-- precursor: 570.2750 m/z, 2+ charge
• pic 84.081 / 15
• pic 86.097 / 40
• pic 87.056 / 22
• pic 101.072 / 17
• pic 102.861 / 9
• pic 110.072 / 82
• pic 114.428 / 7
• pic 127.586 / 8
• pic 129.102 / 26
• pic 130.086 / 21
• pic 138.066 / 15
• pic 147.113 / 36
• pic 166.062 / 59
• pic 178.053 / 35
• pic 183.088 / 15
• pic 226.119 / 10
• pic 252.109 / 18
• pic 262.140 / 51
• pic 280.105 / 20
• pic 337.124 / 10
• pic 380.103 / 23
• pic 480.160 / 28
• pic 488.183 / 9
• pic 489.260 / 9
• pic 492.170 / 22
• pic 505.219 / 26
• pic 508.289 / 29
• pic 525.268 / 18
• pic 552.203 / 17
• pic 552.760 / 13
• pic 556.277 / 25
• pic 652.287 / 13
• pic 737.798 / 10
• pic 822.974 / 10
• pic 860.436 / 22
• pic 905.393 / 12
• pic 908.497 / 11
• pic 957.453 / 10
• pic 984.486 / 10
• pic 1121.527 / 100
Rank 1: (+27.99)-HNGSVQNIDK [strong, 90%]
PTMs: formylation on the N-terminus | Calculated monoisotopic mass: 1138.5367 Da | Share of listed intensity explained: 54% | Measured neutral mass: 1138.535 Da
Interpreted peaks:
- 84.081: imm(K-17)
- 86.097: imm(L/I)
- 87.056: imm(N)
- 101.072: imm(Q)
- 110.072: imm(H)
- 129.102: y1-18
- 130.086: y1-17
- 138.066: a1
- 147.113: y1
- 166.062: b1
- 252.109: a2
- 262.140: y2
- 280.105: b2
- 337.124: b3
- 489.260: y4
- 505.219: b5-18
- 860.436: y8
- 957.453: y9-17

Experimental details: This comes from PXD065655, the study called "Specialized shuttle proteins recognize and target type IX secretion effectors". Sample species: Flavobacterium johnsoniae. The sample: strain: CJ1827 (streptomycin-resistant derivative of ATCC 17061); material: cell lysate; medium: Casitone Yeast Extract (CYE); extract: anti-GFP co-immunoprecipitation after DSSO cross-linking. enzyme=trypsin. Instrument for these spectra: Q Exactive Plus. Charge deconvolution was applied to those fragments whose charge was readable.